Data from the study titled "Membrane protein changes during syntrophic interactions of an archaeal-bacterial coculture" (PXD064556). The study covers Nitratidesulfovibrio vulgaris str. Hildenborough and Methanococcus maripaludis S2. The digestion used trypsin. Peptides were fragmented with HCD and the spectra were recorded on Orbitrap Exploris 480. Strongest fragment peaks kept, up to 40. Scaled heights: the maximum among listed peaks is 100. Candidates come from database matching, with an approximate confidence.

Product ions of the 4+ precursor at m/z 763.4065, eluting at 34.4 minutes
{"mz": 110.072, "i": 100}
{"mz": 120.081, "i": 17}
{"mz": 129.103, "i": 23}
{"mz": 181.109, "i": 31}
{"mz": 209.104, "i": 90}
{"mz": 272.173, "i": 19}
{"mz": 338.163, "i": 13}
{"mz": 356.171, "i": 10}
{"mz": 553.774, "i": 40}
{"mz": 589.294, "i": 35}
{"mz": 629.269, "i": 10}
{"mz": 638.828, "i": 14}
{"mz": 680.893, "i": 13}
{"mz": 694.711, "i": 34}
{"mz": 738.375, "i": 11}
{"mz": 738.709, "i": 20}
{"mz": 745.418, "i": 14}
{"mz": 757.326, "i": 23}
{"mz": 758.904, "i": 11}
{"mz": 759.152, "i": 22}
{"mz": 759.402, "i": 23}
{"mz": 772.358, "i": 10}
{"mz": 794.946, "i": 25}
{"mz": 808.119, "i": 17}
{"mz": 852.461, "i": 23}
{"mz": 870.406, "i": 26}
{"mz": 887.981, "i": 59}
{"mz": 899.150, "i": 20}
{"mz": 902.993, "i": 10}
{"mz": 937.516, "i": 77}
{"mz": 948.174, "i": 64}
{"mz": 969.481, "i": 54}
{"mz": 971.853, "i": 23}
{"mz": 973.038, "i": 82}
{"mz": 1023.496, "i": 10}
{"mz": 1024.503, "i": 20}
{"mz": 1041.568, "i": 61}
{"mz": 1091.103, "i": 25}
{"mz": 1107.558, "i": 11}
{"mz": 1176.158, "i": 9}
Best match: HAFGTDAGIVHAVADVEAGYAKVELTRPR, probability 99%
Chemical formula: C135H212N40O41; Calculated mass: 3049.5734 Da; Bond coverage: 16 of 28; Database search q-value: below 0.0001; Source protein: Diaminopimelate epimerase (dapF, Q72AX3); Position in protein: 104-132; Species: Nitratidesulfovibrio vulgaris; Order not shown by the fragments: G4-D6, A18-R27, P28-R29
Identified fragments:
110.072: immonium H
120.081: immonium F
181.109: a2
209.104: b2
272.173: y2
338.163: b3-H2O
356.171: b3
553.774: b11 2+
589.294: b12 2+
629.269: b6
638.828: b13 2+
680.893: y12 2+
694.711: y19 3+
745.418: y13 2+
757.326: b8
758.904: precursor-H2O 4+
759.152: precursor-NH3 4+
759.402: precursor-NH3 4+ isotope
794.946: y14 2+
808.119: y23 3+
852.461: y15 2+
870.406: b9
887.981: y16 2+
899.150: y26 3+
937.516: y17 2+
948.174: y27 3+
969.481: b10
971.853: y28 3+
973.038: y18 2+
1041.568: y19 2+
1091.103: y20 2+
1176.158: y22 2+